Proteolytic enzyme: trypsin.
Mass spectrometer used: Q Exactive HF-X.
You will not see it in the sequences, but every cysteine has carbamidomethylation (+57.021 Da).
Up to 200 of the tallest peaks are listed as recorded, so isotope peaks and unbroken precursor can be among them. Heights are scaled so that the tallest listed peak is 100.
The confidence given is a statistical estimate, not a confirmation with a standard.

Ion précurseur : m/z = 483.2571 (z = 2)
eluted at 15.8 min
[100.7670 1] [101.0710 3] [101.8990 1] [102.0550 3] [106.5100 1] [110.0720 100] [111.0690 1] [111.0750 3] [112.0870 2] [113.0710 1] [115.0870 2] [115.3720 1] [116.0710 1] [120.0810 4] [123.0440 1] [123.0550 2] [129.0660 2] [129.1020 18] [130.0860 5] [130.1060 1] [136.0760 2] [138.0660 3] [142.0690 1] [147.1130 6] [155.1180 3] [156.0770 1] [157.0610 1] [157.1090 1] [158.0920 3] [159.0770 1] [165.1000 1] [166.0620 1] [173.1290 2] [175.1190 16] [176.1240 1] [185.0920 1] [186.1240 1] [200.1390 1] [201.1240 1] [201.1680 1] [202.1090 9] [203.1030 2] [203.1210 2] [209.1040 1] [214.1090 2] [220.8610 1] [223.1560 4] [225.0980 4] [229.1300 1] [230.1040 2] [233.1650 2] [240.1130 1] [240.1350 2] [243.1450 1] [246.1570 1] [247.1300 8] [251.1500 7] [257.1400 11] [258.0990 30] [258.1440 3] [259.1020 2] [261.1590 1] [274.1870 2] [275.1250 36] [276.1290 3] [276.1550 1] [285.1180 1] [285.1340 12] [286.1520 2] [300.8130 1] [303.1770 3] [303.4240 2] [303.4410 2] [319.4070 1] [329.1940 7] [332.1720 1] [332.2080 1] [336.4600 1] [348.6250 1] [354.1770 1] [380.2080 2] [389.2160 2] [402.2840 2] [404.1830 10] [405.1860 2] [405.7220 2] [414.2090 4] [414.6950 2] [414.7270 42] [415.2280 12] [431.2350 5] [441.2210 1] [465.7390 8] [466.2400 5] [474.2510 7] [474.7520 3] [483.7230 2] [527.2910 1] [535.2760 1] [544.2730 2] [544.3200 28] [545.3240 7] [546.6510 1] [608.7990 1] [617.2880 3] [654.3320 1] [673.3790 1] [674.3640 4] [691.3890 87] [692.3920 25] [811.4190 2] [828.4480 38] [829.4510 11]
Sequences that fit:
#1 HHFLQGAR [very strong, 99%]
Modified residues: none
Elemental formula: C43H64N16O10
Monoisotopic mass: 964.4991 Da
Mass error: +0.5 ppm
Explained intensity: 73%
Order taken from the database: none
Fragment ions: 175.1190 (y1), 246.1570 (y2), 303.1770 (y3), 431.2350 (y4), 544.3200 (y5), 691.3890 (y6), 828.4480 (y7), 414.7270 (y7^2+), 275.1250 (b2), 535.2760 (b4), 332.1720 (b5^2+), 157.1090 (y1-18), 158.0920 (y1-17), 229.1300 (y2-17), 286.1520 (y3-17), 414.2090 (y4-17), 527.2910 (y5-17), 674.3640 (y6-17), 811.4190 (y7-17), 404.1830 (b3-18), 247.1300 (a2), 474.2510 (precursor-18^2+), 129.0660 (GA internal), 233.1650 (FL-28 internal), 257.1400 (HF-28 internal), 261.1590 (FL internal), 285.1340 (HF internal), 389.2160 (FLQ internal), 101.0710 (Q immonium), 110.0720 (H immonium), 112.0870 (R-17 immonium), 120.0810 (F immonium), 111.0750 (H immonium iso1), 176.1240 (y1 iso1), 258.1440 (HF-28 internal iso1), 276.1290 (b2 iso1), 405.1860 (b3-18 iso1), 415.2280 (y7^2+ iso1), 474.7520 (precursor-18^2+ iso1), 545.3240 (y5 iso1), 692.3920 (y6 iso1), 829.4510 (y7 iso1)